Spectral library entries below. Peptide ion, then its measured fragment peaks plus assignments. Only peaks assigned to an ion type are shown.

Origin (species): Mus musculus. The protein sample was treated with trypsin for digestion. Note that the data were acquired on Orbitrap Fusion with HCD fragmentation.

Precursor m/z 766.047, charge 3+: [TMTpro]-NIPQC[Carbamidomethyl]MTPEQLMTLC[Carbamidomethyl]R
175.120 11 y1
199.108 10 internal TP
226.120 21 internal PQ
227.104 8 internal PE
240.099 22 internal EQ-H2O
258.110 9 internal EQ
335.151 8 y2
355.164 14 internal PEQ
419.261 36 b1
504.350 15 a2
532.346 100 b2
549.282 10 y4
680.328 18 y5
757.459 25 b4
793.411 19 y6
904.445 7 y7-NH3
917.490 10 b5
921.469 24 y7
1050.519 13 y8
1147.567 100 y9
1248.617 12 y10
Certainty: 0.99

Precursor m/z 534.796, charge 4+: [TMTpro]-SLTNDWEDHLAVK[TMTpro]
110.071 27 H immonium
159.092 30 W immonium
253.094 8 internal DH
305.216 14 tag ion
364.126 10 internal EDH-H2O
364.252 8 a1
382.137 14 internal EDH
392.248 75 b1
451.322 100 y1
477.337 14 a2
487.323 8 b2-H2O
505.332 60 b2
550.391 55 y2
558.325 8 y7++
588.370 19 b3-H2O
606.381 23 b3
621.427 78 y3
651.364 9 y8++
693.319 9 b9-NH3++
720.423 8 b4
734.512 23 y4
835.449 14 b5
Certainty: 0.99

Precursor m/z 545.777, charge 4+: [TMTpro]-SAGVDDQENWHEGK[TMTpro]
110.071 22 H immonium
159.092 4 W immonium
203.066 5 internal DD-CO
231.062 5 internal DD
244.093 5 internal DQ
305.215 8 tag ion
387.725 17 y4++
392.248 12 b1
451.321 11 y1
463.285 22 b2
472.255 4 y5-NH3++
480.767 5 y5++
508.343 26 y2
520.307 100 b3
537.792 5 y6++
591.380 12 a4
602.309 11 y7++
619.374 17 b4
637.385 23 y3
657.826 9 y8-NH3++
723.849 8 y9++
734.397 6 b5
774.448 15 y4
781.363 7 y10++
960.523 5 y5
Certainty: 0.99